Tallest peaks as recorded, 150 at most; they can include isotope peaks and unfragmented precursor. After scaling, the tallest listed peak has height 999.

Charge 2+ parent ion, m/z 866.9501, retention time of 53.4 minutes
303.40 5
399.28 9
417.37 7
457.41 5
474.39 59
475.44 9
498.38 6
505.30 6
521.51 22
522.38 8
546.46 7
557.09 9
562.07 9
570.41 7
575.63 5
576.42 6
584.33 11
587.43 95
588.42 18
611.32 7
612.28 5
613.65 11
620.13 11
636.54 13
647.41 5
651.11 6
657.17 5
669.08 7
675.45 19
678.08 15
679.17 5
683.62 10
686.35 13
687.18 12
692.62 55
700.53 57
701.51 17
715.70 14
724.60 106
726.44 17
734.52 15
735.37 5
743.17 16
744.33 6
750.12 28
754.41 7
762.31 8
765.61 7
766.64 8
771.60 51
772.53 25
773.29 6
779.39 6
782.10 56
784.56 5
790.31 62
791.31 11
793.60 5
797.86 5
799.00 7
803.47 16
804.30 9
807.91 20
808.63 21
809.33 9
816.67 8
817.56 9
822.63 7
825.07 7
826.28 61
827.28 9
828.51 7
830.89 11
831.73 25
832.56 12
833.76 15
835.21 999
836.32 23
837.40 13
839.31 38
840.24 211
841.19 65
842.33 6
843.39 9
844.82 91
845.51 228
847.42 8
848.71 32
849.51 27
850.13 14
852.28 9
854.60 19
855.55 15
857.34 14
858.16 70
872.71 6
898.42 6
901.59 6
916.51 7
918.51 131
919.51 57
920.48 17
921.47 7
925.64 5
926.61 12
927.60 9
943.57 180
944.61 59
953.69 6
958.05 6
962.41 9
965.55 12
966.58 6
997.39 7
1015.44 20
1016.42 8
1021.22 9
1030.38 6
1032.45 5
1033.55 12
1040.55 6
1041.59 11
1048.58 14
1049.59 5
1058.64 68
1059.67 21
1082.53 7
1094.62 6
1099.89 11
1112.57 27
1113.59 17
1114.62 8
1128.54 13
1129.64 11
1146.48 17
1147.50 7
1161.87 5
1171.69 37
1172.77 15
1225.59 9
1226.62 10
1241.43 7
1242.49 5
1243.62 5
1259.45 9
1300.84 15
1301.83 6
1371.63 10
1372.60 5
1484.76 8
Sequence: AVDM[+15.9949]ELDATAILGNKR, 99%
Monoisotopic mass: 1731.8825 Da
Protein: Peroxiredoxin-5 (CGI_10027917, K1R7F8)
Location: 107-122
Residues the ladder does not order: M4-E5, A8-T9, G13-R16
Peaks accounted for: y4 = 474.39, y4 iso1 = 475.44, y5 = 587.43, y5 iso1 = 588.42, y6 = 700.53, y6 iso1 = 701.51, y13^2 = 724.60, y7 = 771.60, y7 iso1 = 772.53, y14^2 = 782.10, b7 = 790.31, b7 iso1 = 791.31, y15^2 = 831.73, p-H2O^2 = 858.16, y9 = 943.57, y9 iso1 = 944.61, y10 = 1058.64, y10 iso1 = 1059.67, y11 = 1171.69, y11 iso1 = 1172.77

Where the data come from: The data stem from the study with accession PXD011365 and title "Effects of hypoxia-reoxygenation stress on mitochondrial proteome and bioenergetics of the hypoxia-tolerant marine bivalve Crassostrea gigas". Species sampled: Magallana gigas. Sample conditions: material: gill mitochondria. Digestion of the proteins employed trypsin. Precursors were fragmented using CID. Fragment m/z values are accurate only to about 0.5.